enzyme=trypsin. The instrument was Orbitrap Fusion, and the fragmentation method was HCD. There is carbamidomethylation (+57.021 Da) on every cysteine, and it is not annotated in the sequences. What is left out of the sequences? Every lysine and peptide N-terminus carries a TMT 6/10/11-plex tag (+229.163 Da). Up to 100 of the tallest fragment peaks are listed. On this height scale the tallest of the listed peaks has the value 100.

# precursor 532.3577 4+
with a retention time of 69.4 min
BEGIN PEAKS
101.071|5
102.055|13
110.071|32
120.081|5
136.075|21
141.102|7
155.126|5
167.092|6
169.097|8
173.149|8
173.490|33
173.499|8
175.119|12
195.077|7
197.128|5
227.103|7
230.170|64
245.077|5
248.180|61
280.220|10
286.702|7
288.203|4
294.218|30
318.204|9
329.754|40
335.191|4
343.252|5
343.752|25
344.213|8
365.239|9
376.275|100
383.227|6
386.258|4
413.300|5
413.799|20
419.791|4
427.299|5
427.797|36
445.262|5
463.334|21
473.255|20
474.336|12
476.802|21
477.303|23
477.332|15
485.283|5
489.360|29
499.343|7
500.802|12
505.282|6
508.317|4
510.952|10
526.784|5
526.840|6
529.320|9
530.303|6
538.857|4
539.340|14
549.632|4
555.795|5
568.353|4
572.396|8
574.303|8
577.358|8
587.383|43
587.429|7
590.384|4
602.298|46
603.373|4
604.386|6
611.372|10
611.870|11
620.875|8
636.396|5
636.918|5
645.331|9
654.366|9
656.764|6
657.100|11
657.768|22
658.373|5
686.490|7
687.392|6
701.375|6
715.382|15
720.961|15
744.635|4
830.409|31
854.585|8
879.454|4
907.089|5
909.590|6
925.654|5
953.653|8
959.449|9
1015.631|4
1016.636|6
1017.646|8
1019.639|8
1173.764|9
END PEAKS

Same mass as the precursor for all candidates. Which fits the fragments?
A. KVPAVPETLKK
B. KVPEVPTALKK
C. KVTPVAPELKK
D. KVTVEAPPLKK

Answer: A
Ion matches (b and y): 16 for A, 6 for B, 6 for C and 6 for D.

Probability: 95%
Identified fragments: 102.055 Imm-E; 230.170 tag ion; 294.218 b_1++; 343.752 b_2++; 376.275 y_1; 427.797 b_4++; 474.336 y_4++; 477.332 b_5++; 538.857 y_5++; 572.396 TLK internal; 587.383 y_6++; 587.429 b_1; 590.384 b_7++; 636.918 y_7++; 686.490 b_2; 720.961 y_9++; 854.585 b_4; 925.654 a_5; 953.653 b_5; 1173.764 y_6